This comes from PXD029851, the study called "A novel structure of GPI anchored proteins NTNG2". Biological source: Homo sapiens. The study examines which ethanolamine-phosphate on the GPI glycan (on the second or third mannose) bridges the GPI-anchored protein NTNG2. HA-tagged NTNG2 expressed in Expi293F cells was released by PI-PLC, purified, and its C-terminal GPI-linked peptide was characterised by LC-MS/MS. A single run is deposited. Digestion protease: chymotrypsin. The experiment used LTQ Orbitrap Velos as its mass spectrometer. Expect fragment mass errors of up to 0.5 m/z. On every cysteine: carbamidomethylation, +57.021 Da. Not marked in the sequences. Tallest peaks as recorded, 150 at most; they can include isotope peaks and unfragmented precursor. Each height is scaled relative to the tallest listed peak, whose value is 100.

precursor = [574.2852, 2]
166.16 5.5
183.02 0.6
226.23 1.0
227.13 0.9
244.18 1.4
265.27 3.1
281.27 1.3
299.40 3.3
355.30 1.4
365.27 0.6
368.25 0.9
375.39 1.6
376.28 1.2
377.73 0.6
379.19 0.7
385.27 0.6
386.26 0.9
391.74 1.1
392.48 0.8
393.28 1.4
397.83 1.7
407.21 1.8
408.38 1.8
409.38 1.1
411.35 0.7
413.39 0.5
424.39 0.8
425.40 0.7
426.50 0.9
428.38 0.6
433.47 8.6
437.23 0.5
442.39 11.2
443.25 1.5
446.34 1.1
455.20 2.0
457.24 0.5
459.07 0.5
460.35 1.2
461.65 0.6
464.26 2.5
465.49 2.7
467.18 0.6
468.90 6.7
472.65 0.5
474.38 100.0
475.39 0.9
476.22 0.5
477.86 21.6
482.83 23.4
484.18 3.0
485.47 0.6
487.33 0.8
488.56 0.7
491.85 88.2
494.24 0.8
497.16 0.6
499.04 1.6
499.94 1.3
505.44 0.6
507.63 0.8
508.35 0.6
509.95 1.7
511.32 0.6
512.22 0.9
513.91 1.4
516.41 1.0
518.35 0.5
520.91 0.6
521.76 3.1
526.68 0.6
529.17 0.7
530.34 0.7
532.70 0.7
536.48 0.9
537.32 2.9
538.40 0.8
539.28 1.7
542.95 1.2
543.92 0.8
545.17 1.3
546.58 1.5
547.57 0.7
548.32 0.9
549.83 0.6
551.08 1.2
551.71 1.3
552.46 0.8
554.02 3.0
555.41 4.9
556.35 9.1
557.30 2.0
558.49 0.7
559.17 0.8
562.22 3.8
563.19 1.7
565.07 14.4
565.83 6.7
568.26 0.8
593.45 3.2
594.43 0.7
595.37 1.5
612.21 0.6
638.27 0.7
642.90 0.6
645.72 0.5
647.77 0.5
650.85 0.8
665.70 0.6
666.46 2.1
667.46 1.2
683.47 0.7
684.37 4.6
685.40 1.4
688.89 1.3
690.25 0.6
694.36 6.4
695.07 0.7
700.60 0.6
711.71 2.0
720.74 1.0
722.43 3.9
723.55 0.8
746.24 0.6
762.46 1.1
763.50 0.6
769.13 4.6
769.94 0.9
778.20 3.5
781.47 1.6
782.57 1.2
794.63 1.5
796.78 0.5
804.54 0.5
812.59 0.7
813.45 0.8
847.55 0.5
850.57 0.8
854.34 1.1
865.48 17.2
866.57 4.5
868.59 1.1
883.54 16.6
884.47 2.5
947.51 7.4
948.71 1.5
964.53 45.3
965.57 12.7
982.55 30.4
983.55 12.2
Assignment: EAPQEEKAVF, 99%
Chemical formula: C51H78N12O18
Calculated monoisotopic mass: 1146.5557 Da
Share of listed intensity explained: 68%
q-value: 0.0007
Protein: 72 kDa type IV collagenase (MMP2, P08253)
Species: Homo sapiens
Residues the ladder does not order: E1-A2, P3-Q4, K7-A8
Peak labels: 166.16: y1 | 265.27: y2 | 433.47: b8-H2O^2+ | 442.39: b8^2+ | 464.26: y4 | 474.38: y8^2+ | 482.83: b9-H2O^2+ | 491.85: b9^2+ | 537.32: b5-H2O | 538.40: b5-H2O iso1 | 555.41: b5 | 565.07: prec-H2O^2+ | 593.45: y5 | 594.43: y5 iso1 | 666.46: b6-H2O | 667.46: b6-H2O iso1 | 684.37: b6 | 685.40: b6 iso1 | 722.43: y6 | 723.55: y6 iso1 | 865.48: b8-H2O | 883.54: b8 | 884.47: b8 iso1 | 947.51: y8 | 948.71: y8 iso1 | 964.53: b9-H2O | 982.55: b9 | 983.55: b9 iso1